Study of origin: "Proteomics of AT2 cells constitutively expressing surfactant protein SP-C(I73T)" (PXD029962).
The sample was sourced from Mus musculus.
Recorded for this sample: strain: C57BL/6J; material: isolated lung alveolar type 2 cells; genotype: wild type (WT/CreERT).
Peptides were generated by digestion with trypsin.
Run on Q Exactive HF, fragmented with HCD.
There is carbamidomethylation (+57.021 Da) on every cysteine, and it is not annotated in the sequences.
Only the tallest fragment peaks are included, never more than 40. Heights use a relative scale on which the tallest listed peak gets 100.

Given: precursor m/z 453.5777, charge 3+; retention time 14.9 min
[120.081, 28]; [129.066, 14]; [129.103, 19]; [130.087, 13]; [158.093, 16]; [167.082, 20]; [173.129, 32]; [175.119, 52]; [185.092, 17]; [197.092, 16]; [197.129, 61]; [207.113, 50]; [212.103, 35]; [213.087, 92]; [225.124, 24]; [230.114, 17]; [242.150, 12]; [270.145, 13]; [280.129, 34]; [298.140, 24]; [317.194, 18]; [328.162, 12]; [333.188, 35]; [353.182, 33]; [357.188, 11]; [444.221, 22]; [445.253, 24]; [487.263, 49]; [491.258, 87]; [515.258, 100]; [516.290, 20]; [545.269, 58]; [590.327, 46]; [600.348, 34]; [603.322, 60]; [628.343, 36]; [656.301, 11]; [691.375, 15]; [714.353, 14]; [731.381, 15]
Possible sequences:
1. RAESALQSAQAAR [firm, 99%]
PTMs: none | Chemical formula: C54H95N21O20 | Mass error: +3.7 ppm | Backbone bonds with an ion: 9 of 12 | Taxon: Mus musculus | Observed mass: 1357.711 Da | Residues whose order the peaks leave open: R1-E3
Ion assignments: 175.119 (y1+) | 317.194 (y3+) | 445.253 (y4+) | 516.290 (y5+) | 603.322 (y6+) | 731.381 (y7+) | 357.188 (b3+) | 444.221 (b4+) | 515.258 (b5+) | 628.343 (b6+) | 158.093 (y1-NH3+) | 714.353 (y7-NH3+) | 487.263 (a5+) | 600.348 (a6+)